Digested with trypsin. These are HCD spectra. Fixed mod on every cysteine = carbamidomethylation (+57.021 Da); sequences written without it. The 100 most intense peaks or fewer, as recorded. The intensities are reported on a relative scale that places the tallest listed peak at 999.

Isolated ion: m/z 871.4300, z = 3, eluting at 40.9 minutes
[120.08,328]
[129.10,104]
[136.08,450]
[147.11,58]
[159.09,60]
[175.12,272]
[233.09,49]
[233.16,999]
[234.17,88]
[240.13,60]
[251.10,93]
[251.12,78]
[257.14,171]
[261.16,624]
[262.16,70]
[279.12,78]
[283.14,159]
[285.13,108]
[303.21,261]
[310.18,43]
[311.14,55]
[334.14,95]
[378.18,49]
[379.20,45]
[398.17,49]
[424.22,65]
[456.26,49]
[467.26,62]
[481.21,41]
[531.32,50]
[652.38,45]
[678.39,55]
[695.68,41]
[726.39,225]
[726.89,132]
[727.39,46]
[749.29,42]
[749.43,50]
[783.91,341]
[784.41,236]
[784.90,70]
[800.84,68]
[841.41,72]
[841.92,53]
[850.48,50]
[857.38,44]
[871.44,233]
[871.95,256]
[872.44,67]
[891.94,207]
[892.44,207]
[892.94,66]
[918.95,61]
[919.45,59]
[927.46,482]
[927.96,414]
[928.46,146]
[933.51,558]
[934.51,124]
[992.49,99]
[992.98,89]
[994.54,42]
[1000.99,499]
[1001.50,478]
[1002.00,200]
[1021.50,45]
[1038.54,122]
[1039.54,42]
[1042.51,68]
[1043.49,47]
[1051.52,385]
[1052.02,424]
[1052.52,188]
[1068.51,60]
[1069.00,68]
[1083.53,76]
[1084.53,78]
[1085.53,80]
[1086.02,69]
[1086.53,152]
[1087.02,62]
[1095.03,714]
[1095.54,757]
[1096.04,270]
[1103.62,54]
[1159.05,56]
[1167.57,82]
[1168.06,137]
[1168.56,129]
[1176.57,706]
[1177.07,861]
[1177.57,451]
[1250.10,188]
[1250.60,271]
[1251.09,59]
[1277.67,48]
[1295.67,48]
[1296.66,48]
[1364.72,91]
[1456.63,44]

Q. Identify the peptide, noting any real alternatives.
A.
1. LFYSTFATDDRKEGMTAFVEKR (prob. 99%)

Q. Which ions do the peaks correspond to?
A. y1 at 175.12, y2 at 303.21, y4 at 531.32, y5 at 678.39, y6 at 749.43, y7 at 850.48, y9 at 1038.54, y10 at 1167.57, y11 at 1295.67, y12++ at 726.39, y13++ at 783.91, y14++ at 841.41, y15++ at 891.94, y16++ at 927.46, y17++ at 1000.99, y18++ at 1051.52, y19++ at 1095.03, y20++ at 1176.57, y21++ at 1250.10, b2 at 261.16, b3 at 424.22, y9-NH3 at 1021.50, y11-H2O at 1277.67, y16-NH3++ at 918.95, y17-NH3++ at 992.49, y18-H2O++ at 1042.51, y19-NH3++ at 1086.53, y20-NH3++ at 1168.06, a2 at 233.16, int. YS-H2O at 233.09, int. YS at 251.10, int. FY-CO at 283.14, int. FY at 311.14, int. FYS at 398.17, imm F at 120.08, imm Y at 136.08, a2 iso1 at 234.17, b2 iso1 at 262.16, y12++ iso1 at 726.89, y12++ iso2 at 727.39, y13++ iso1 at 784.41, y13++ iso2 at 784.90, y14++ iso1 at 841.92, y15++ iso1 at 892.44, y15++ iso2 at 892.94, y16-NH3++ iso1 at 919.45, y16++ iso1 at 927.96, y16++ iso2 at 928.46, y17-NH3++ iso1 at 992.98, y17++ iso1 at 1001.50, y17++ iso2 at 1002.00, y9 iso1 at 1039.54, y18++ iso1 at 1052.02, y18++ iso2 at 1052.52, y19++ iso1 at 1095.54, y19++ iso2 at 1096.04, y20-NH3++ iso1 at 1168.56, y20++ iso1 at 1177.07, y20++ iso2 at 1177.57, y21++ iso1 at 1250.60, y11 iso1 at 1296.66

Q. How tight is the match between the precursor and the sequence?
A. By calculation the m/z is 871.4320, which means an error of -2.3 ppm.